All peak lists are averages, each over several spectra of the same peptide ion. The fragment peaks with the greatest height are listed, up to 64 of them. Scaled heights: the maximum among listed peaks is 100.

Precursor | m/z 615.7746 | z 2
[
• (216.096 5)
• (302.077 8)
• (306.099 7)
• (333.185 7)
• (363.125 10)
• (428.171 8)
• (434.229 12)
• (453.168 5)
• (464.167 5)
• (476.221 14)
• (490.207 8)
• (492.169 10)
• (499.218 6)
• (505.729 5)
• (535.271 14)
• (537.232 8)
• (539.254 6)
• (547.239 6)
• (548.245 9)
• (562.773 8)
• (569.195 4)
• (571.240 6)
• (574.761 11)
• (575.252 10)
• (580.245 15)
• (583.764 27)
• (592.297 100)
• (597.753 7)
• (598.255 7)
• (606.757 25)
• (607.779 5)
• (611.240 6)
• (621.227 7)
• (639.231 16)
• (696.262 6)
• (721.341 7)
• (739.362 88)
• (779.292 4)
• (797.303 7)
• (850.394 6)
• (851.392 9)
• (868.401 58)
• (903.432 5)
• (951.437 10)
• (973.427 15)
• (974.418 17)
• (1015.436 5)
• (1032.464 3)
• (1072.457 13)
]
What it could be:
* ASGM(ox)EFGTTTGR: near certain, 99%
PTMs: oxidation on M4
Molecular formula: C49H79N15O20S
Calculated monoisotopic mass: 1229.5347 Da
Intensity explained: 74%
Ion assignments:
| m/z | ion |
|---|---|
| 216.096 | b3 |
| 333.185 | y3 |
| 363.125 | b4 |
| 428.171 | b5-CH4SO |
| 434.229 | y4 |
| 464.167 | a5 |
| 492.169 | b5 |
| 499.218 | y9-H2O^2 |
| 535.271 | y5 |
| 548.245 | y11-CH4SO^2 |
| 571.240 | y11-H2O^2 |
| 580.245 | y11^2 |
| 583.764 | precursor-CH4SO^2 |
| 592.297 | y6 |
| 606.757 | precursor-H2O^2 |
| 611.240 | a6 |
| 621.227 | b6-H2O |
| 639.231 | b6 |
| 696.262 | b7 |
| 739.362 | y7 |
| 779.292 | b8-H2O |
| 797.303 | b8 |
| 850.394 | y8-H2O |
| 868.401 | y8 |
| 951.437 | y9-CH4SO |
| 1015.436 | y9 |
| 1072.457 | y10 |

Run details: This one is from Zea mays. The experiment used CID for fragmentation.